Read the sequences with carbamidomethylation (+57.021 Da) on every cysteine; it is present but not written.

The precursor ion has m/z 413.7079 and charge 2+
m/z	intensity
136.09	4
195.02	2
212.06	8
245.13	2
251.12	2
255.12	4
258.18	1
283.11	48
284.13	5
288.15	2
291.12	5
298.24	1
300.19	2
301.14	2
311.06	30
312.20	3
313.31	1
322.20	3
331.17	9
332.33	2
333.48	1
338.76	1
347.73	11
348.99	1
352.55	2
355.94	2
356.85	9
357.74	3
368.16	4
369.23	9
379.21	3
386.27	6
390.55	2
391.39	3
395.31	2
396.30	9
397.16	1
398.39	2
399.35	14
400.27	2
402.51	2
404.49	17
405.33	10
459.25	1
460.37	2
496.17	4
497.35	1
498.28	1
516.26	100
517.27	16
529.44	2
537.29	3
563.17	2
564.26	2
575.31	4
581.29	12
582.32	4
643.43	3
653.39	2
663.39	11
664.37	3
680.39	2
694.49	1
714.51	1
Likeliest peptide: YFGQPSK - 98%
Error: -1.0 ppm | Bond coverage: 4 of 6 | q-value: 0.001 | Protein match: 3-isopropylmalate dehydrogenase (leuB, P05645) | Residues: 141-147 | Species: Bacillus subtilis | Observed mass: 825.401 Da | Termini: one end was not made by the enzyme
Matched peaks:
516.26  y5+
283.11  a2+
311.06  b2+
404.49  parent-H2O++
517.27  y5+ iso1
663.39  y6+
331.17  y3+
496.17  b4+
575.31  b5-H2O+
368.16  b3+
664.37  y6+ iso1
497.35  b4+ iso1

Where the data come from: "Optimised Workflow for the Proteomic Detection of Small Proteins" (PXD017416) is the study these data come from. The biological material was derived from Bacillus subtilis subsp. subtilis str. 168. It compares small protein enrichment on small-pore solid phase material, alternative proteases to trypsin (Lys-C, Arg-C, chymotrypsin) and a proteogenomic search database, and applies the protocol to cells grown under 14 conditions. Experimental condition: strain: 168 trp+; material: cells (intracellular proteins); extract: Lys-C digest; method: LTQ Orbitrap Elite, CID. Digestion protease: trypsin. Fragmentation used: CID. Low-resolution MS/MS; allow 0.5 m/z on fragment masses.